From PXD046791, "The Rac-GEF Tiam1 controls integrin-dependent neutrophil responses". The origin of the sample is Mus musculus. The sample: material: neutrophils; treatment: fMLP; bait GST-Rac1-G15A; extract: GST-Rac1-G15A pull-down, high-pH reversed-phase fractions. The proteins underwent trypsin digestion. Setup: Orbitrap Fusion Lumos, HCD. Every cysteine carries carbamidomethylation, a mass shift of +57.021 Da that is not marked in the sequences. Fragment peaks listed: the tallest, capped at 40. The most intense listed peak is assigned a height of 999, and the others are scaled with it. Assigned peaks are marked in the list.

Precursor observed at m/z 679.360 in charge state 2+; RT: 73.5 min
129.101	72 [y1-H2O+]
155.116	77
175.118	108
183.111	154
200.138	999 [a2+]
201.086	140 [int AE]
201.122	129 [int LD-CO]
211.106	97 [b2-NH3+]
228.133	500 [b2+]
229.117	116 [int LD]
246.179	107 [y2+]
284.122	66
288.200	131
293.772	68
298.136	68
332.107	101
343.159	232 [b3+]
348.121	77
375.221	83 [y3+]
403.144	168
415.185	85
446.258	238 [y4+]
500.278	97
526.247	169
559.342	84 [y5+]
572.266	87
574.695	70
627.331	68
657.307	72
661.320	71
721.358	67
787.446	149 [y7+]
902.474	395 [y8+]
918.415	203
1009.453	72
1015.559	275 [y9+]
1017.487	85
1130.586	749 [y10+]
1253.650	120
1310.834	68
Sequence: NLDLDS(fo)IIAEVK, probability 90%
Elemental formula: C59H100N14O22
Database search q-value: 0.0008
Observed mass: 1356.705 Da
Stretches of unproven order: N1-L2, S6-I7, V11-K12